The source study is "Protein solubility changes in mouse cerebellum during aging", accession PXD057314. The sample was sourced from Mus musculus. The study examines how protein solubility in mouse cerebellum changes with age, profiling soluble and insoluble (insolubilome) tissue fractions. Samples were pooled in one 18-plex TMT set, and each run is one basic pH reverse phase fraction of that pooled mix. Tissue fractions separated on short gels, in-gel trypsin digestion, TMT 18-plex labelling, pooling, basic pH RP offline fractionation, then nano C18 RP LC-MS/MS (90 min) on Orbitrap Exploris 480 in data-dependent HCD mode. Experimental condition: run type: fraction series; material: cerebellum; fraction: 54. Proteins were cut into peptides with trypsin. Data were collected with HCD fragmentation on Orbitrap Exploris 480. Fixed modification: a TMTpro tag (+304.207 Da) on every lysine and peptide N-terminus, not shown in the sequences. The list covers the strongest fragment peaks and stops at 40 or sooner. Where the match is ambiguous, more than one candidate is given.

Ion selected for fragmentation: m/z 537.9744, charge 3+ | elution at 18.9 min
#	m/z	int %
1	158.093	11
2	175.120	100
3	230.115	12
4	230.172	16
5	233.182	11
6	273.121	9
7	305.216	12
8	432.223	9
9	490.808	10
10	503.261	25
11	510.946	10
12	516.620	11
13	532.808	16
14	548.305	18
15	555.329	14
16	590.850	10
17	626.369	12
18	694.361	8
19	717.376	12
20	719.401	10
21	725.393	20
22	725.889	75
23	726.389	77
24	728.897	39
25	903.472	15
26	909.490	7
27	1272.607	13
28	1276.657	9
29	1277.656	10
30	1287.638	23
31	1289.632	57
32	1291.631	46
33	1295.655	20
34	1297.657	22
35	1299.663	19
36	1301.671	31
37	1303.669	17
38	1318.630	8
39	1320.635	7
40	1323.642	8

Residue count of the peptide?
A total of 10 residues.

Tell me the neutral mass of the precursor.
It is 1610.901 Da, since (m/z − 1.00728) × 3 gives that value.

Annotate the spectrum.
175.120 -> y1 | 432.223 -> y4 | 503.261 -> y5 | 532.808 -> y7++ | 548.305 -> b3 | 490.808 -> b4++ | 555.329 -> b5++ | 590.850 -> b6++ | 626.369 -> b7++ | 719.401 -> b9++ | 158.093 -> y1-NH3 | 273.121 -> y2-NH3 | 305.216 -> intact tag

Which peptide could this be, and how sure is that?
AGDKEAAADR (99%)

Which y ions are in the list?
y1, y4, y5 and y7.

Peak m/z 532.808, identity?
The ion at m/z 532.808 is y7++, corresponding to the last 7 residues (KEAAADR), charge 2+.

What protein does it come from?
Contactin-2 (Cntn2, Q61330), residues 856 to 865.

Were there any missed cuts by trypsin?
Yes; the enzyme missed 1, after K4.